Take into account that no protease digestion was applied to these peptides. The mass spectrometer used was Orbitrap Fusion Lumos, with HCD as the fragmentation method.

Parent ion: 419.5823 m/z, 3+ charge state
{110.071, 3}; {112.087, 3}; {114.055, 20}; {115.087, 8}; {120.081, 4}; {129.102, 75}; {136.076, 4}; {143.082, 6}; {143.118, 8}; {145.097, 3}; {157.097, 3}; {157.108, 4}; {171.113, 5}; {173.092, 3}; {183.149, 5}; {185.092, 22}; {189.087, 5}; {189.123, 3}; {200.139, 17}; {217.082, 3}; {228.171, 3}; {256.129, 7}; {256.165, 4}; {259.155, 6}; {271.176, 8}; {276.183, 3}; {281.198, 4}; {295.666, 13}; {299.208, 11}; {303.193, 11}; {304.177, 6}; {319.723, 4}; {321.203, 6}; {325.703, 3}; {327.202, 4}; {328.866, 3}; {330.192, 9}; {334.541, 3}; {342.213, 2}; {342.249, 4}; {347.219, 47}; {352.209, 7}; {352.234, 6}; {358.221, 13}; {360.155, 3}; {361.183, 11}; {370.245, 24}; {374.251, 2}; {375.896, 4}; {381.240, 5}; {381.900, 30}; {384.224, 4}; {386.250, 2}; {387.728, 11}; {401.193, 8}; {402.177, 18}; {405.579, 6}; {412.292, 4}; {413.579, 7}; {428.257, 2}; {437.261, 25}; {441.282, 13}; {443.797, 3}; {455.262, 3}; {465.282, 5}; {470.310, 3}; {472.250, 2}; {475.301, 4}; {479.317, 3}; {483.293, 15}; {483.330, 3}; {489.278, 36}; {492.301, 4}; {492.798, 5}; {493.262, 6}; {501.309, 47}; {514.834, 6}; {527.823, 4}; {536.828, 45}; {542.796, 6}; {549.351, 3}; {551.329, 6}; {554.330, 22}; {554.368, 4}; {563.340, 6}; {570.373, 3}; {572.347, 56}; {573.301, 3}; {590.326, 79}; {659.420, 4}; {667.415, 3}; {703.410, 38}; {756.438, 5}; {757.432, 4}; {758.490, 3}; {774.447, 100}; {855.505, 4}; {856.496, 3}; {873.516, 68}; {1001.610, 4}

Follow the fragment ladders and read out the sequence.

The precursor at m/z 419.5823 with charge 3+ has a neutral mass of 1255.725 Da.

y ions, from the C-terminus, starting at water plus a proton (19.018):
y 361.183: +342.165 = a gap that may be R + W (this step gives no order)
y 489.278: +128.095 = K
y 590.326: +101.048 = T
y 703.410: +113.084 = L/I
y 774.447: +71.037 = A
y 873.516: +99.069 = V
y 1001.610: +128.094 = K
From the end of the y ladder to the whole peptide (MH+): 255.12 = residues not identified by this step

Reading the b ions from the N-terminus, with a proton (1.007) as the start:
b1 114.055: +113.048 = A with the terminal +42.01
b2 185.092: +71.037 = A
b3 256.129: +71.037 = A
b4 384.224: +128.095 = K
b5 483.293: +99.069 = V
b6 554.330: +71.037 = A
b7 667.415: +113.085 = L/I

So far the sequence reads [Acetyl]-AAAKVALTK<342.165>, with masses in place of the unread parts. I and L are not distinguished.

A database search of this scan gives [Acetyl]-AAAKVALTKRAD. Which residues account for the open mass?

342.165 = RAD (calculated 342.165)
The peptide's calculated mass is 1255.725 Da.

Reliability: 99%
Identified fragments: 112.087 [imm. R-NH3] | 114.055 [b1] | 115.087 [int. AA-CO] | 143.082 [int. AA] | 143.118 [int. VA-CO] | 157.097 [a2] | 171.113 [int. VA] | 185.092 [b2] | 200.139 [int. AK] | 228.171 [int. KV] | 256.129 [b3] | 271.176 [int. AAK] | 295.666 [y5^2] | 299.208 [int. AKV] | 334.541 [y9^3] | 352.209 [y6^2] | 358.221 [y10^3] | 361.183 [y3] | 370.245 [int. AAKV] | 381.900 [y11^3] | 384.224 [b4] | 386.250 [int. TKR] | 387.728 [y7^2] | 412.292 [int. KVAL] | 413.579 [precursor-H2O^3] | 428.257 [y8-H2O^2] | 437.261 [y8^2] | 465.282 [b5-H2O] | 472.250 [y4-NH3] | 483.293 [b5] | 489.278 [y4] | 492.301 [y9-H2O^2] | 492.798 [y9-NH3^2] | 501.309 [y9^2] | 527.823 [y10-H2O^2] | 536.828 [y10^2] | 554.330 [b6] | 563.340 [y11-H2O^2] | 572.347 [y11^2] | 573.301 [y5-NH3] | 590.326 [y5] | 667.415 [b7] | 703.410 [y6] | 756.438 [y7-H2O] | 774.447 [y7] | 855.505 [y8-H2O] | 856.496 [y8-NH3] | 873.516 [y8] | 1001.610 [y9]